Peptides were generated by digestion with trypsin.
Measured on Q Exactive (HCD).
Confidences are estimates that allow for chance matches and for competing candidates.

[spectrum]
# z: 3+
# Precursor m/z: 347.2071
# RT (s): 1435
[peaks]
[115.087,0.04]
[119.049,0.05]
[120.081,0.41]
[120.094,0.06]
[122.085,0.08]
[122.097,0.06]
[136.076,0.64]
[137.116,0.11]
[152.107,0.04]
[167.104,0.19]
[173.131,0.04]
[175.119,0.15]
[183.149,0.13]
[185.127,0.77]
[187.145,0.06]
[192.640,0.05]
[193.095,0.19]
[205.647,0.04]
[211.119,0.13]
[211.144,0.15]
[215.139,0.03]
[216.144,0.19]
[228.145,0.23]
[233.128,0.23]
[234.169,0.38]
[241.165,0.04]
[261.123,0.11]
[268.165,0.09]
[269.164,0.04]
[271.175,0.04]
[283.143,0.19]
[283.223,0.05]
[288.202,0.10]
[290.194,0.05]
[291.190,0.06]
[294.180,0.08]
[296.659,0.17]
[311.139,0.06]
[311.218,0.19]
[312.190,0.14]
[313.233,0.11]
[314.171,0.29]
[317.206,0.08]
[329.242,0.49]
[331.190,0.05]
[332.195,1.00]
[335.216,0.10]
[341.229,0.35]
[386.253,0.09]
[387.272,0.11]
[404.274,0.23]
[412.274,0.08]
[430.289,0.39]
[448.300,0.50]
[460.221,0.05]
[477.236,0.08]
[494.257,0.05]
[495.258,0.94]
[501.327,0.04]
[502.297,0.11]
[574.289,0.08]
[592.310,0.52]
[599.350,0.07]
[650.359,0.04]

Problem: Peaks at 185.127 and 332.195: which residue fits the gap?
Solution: Measured gap 147.068 versus residue mass 147.068: a match to phenylalanine (F).

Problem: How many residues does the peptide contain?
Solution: A total of 8 residues.

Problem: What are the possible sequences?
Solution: K(+8)PLTPYFR(+10) [strong, 95%]

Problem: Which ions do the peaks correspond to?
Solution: imm(F) (120.081), imm(Y) (136.076), int(PL-CO) (183.149), y1 (185.127), int(LT-CO) (187.145), int(PL) (211.144), int(LT) (215.139), int(PY-CO) (233.128), b2 (234.169), int(PY) (261.123), int(YF-CO) (283.143), int(PLT-H2O) (294.180), y4(2+) (296.659), int(YF) (311.139), int(PLT) (312.190), b3-H2O (329.242), y2 (332.195), b4-H2O (430.289), b4 (448.300), y3 (495.258), y4 (592.310)

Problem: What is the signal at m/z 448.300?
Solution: m/z 448.300 represents b4, namely the first 4 residues (KPLT), charge 1+.

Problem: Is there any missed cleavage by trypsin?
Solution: No missed cleavages.

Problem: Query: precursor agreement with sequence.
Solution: The m/z should be 347.2066 in theory, so the error is +1.3 ppm.

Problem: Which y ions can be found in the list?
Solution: y1, y2, y3 and y4.